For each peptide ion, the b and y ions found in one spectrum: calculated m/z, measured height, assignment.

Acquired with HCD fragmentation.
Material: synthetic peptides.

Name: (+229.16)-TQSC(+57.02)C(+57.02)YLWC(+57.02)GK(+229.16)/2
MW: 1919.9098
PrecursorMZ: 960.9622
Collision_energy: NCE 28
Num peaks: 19
331.218 519 b1
376.276 390 y1
433.297 749 y2
459.276 549 b2
546.308 320 b3
593.328 989 y3
706.339 250 b4
779.407 999 y4
866.370 270 b5
892.491 410 y5
1029.433 390 b6
1055.555 180 y6
1142.517 669 b7
1215.585 150 y7
1328.596 230 b8
1375.616 100 y8
1462.648 140 y9
1488.627 60 b9
1590.706 90 y10

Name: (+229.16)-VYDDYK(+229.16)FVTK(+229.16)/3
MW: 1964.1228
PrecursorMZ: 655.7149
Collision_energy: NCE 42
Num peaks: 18
329.239 919 b1
376.276 659 y1
477.323 789 y2
492.302 260 b2
540.863 130 y5++
576.392 410 y3
607.329 639 b3
621.842 220 b6++
622.394 589 y6++
679.908 240 y7++
695.376 190 b7++
722.356 999 b4
737.421 80 y8++
744.911 100 b8++
795.434 30 b9++
818.953 240 y9++
885.419 160 b5
1636.899 40 y9

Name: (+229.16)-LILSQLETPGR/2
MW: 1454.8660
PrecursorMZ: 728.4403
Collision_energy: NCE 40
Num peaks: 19
175.119 310 y1
232.140 20 y2
329.193 440 y3
343.254 999 b1
430.241 450 y4
456.338 619 b2
559.283 80 y5
569.422 330 b3
656.454 170 b4
672.367 70 y6
784.513 290 b5
800.426 50 y7
887.458 190 y8
897.597 120 b6
1000.542 180 y9
1026.640 140 b7
1113.626 170 y10
1127.687 30 b8
1281.762 20 b10

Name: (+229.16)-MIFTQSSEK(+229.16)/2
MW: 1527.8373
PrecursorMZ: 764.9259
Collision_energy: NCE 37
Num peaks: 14
361.211 999 b1
376.276 380 y1
474.295 490 b2
505.318 150 y2
592.350 160 y3
621.363 200 b3
679.382 250 y4
722.411 110 b4
807.441 100 y5
850.469 60 b5
908.489 140 y6
937.501 40 b6
1055.557 130 y7
1168.641 40 y8

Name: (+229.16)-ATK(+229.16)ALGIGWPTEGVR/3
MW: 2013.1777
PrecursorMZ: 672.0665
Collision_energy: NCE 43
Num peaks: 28
175.119 999 y1
274.187 40 y2
301.207 400 b1
329.680 20 y6++
331.209 819 y3
380.260 310 b3++
402.255 180 b2
415.779 470 b4++
460.251 150 y4
472.321 360 b5++
500.831 899 b6++
557.373 300 b7++
561.299 170 y5
585.884 809 b8++
658.352 619 y6
678.924 90 b9++
759.513 190 b3
830.550 150 b4
844.431 70 y7
901.453 340 y8
943.634 80 b5
1000.656 200 b6
1014.537 90 y9
1071.558 360 y10
1113.740 50 b7
1170.761 140 b8
1184.642 210 y11
1255.679 180 y12

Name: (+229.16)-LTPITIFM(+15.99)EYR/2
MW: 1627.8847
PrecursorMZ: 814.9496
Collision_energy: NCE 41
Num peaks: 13
175.119 500 y1
338.182 699 y2
343.254 999 b1
444.302 669 b2
467.225 110 y3
654.439 240 b4
755.486 480 b5
761.329 10 y5
868.570 200 b6
1015.639 90 b7
1185.597 20 y9
1291.717 30 b9
1454.780 10 b10

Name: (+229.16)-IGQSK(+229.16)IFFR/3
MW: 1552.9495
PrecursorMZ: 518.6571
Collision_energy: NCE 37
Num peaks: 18
175.119 619 y1
322.187 80 y2
343.254 230 b1
400.276 80 b2
469.256 80 y3
486.816 999 b5++
513.819 70 y6++
528.334 150 b3
543.358 839 b6++
577.848 50 y7++
582.340 90 y4
606.359 799 y8++
615.366 70 b4
616.892 729 b7++
690.426 529 b8++
939.598 30 y5
1026.630 50 y6
1211.710 100 y8

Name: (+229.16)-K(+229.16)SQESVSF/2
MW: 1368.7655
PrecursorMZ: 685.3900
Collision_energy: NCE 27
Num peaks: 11
166.086 30 y1
253.118 110 y2
466.284 250 b4++
509.800 490 b5++
559.335 999 b6++
587.428 30 b1
602.851 719 b7++
674.460 10 b2
931.561 20 b4
1018.593 20 b5
1117.662 20 b6

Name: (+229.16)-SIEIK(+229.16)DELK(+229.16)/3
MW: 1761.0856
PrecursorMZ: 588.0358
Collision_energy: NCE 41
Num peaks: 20
317.202 610 b1
376.276 728 y1
430.286 322 b2
489.360 491 y2
515.339 186 b5++
545.847 254 y5++
559.329 982 b3
572.853 999 b6++
602.389 406 y6++
618.402 796 y3
637.374 576 b7++
666.911 322 y7++
672.413 305 b4
693.916 186 b8++
723.453 305 y8++
733.429 440 y4
1090.687 85 y5
1144.698 51 b6
1203.771 17 y6
1273.740 17 b7

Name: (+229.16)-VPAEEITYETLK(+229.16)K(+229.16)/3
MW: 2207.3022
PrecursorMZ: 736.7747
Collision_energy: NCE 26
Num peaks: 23
329.239 430 b1
367.270 10 y2++
376.276 60 y1
423.812 10 y3++
474.336 80 y4++
538.858 20 y5++
620.389 30 y6++
626.371 10 b4
670.913 40 y7++
733.534 30 y2
755.414 30 b5
791.976 30 y9++
846.618 20 y3
856.498 10 y10++
868.498 20 b6
892.016 10 y11++
917.024 70 b12++
940.543 999 y12++
947.665 20 y4
969.545 20 b7
1076.708 10 y5
1239.771 20 y6
1261.651 20 b9

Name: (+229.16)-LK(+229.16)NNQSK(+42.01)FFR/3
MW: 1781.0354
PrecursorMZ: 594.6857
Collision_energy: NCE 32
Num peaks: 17
175.119 659 y1
322.187 70 y2
343.254 240 b1
350.760 210 b2++
407.781 180 b3++
464.803 240 b4++
469.256 60 y3
528.832 260 b5++
572.348 410 b6++
639.361 100 y4
657.401 999 b7++
720.401 529 y9++
726.393 280 y5
730.935 719 b8++
804.469 440 b9++
854.452 120 y6
1082.538 80 y8

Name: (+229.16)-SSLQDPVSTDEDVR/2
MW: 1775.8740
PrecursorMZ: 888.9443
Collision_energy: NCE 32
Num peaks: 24
175.119 270 y1
274.187 669 y2
317.202 90 b1
389.214 50 y3
404.234 100 b2
517.318 110 b3
518.257 190 y4
633.284 20 y5
645.377 130 b4
734.332 30 y6
760.404 999 b5
821.364 50 y7
920.432 10 y8
956.525 100 b7
1017.485 879 y9
1043.557 30 b8
1132.512 60 y10
1144.605 10 b9
1259.632 90 b10
1373.654 30 y12
1388.674 20 b11
1460.686 40 y13
1503.701 180 b12
1602.770 40 b13

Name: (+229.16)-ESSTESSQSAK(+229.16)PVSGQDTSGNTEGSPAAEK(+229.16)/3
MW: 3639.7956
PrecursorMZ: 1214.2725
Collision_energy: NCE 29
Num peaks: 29
359.213 190 b1
376.276 320 y1
505.318 140 y2
576.355 100 y3
744.445 629 y5
763.367 100 b5
790.912 999 b11++
850.399 90 b6
888.499 300 y7
888.973 300 b13++
932.489 170 b14++
1017.541 130 y8
1025.029 150 b16++
1031.000 310 y19++
1065.490 80 b8
1082.542 669 b17++
1118.589 180 y9
1133.066 90 b18++
1152.522 120 b9
1223.559 130 b10
1288.664 130 y22++
1289.653 210 y11
1312.638 100 b22++
1376.686 110 y12
1377.159 120 b23++
1439.725 90 y25++
1449.186 230 b25++
1477.733 350 y13
1580.817 260 b11

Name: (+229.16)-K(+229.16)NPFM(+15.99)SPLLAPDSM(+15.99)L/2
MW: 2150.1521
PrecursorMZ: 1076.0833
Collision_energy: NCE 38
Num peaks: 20
132.102 20 y1
279.137 240 y2
366.169 260 y3
481.196 40 y4
578.249 859 y5
587.428 539 b1
638.860 110 b7++
649.286 210 y6
695.402 999 b8++
701.471 779 b2
751.944 350 b9++
787.462 150 b10++
798.524 70 b3
893.502 20 b12++
945.592 260 b4
1092.628 100 b5
1179.660 100 b6
1389.797 70 b8
1502.880 80 b9
1573.918 40 b10